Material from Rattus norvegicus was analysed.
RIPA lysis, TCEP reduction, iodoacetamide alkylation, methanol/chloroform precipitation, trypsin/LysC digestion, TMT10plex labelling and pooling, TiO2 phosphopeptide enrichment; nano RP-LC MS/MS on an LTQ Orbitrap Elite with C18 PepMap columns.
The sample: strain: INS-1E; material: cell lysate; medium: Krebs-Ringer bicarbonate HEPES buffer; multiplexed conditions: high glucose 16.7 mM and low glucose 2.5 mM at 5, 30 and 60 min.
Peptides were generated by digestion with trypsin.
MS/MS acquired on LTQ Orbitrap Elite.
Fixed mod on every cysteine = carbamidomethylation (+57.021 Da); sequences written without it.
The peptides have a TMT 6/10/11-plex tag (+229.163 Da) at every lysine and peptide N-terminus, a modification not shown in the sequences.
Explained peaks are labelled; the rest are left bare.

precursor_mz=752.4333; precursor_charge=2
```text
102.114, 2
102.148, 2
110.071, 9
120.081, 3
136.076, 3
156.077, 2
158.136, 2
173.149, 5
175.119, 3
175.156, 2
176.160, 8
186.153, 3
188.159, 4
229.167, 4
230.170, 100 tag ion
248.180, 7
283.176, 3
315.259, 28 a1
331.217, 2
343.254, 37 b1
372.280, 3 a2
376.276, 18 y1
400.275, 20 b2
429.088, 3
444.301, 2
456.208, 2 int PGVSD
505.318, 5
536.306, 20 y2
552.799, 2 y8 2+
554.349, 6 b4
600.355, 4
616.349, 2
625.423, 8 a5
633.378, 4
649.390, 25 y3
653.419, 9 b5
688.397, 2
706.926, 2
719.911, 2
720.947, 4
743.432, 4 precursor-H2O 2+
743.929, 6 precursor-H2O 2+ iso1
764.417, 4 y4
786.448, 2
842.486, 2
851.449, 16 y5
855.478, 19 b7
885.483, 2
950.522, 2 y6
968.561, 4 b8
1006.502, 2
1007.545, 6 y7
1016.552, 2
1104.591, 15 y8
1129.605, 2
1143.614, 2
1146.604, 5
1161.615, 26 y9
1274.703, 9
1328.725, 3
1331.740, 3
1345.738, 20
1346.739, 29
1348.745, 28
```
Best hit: LGPGVSDICK
Confidence: high, 99%
Mods: only the fixed ones | Precursor mass error: -0.8 ppm | Intensity explained: 65% | Bond coverage: 9 of 9 | Source protein: Prosaposin (Psap, P10960) | Position in protein: 232-241